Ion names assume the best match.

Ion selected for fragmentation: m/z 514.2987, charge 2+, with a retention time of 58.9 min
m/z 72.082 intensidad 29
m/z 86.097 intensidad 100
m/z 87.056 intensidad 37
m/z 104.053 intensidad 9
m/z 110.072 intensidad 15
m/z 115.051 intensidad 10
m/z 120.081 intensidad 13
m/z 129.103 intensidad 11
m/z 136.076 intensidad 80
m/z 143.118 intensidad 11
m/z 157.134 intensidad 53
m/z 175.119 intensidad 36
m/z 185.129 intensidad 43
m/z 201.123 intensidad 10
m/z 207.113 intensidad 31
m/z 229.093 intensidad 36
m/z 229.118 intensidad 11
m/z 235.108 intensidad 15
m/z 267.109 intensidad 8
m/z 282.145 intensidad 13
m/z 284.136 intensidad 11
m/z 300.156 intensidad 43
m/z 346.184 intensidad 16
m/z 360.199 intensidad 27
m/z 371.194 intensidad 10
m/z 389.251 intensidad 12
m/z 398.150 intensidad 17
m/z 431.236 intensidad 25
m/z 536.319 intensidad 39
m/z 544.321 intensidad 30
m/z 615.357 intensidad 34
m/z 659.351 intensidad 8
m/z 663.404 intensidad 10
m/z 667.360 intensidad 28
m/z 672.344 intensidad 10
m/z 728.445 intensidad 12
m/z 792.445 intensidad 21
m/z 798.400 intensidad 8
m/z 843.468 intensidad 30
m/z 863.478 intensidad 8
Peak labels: 175.12: y1, 360.20: y4, 431.24: y5, 544.32: y6, 615.36: y7, 728.45: y8, 843.47: y9, 185.13: b2, 300.16: b3, 282.15: b3-H2O, 157.13: a2, 201.12: int. LD-CO, 229.12: int. LD, 86.10: immonium L/I
First choice: ALDLAIAGAGR (confident)
Modified residues: none
Mass error: +0.6 ppm
Backbone bonds with an ion: 7 of 10
Order not shown by the fragments: A1-L2, G8-G10
Likely co-fragmented peptide: GGNMMFLTR (2+), giving 115.05: b2, 229.09: b3, 389.25: y3, 536.32: y4, 667.36: y5, 798.40: y6

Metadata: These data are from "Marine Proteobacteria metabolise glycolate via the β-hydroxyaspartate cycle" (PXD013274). Organism of origin: Paracoccus denitrificans PD1222. Sample details: strain: PD1222; material: cells; time: mid-exponential phase; extract: SDS lysate, tryptic peptides (SP3). Protease for the digest: trypsin. Recorded on Q Exactive.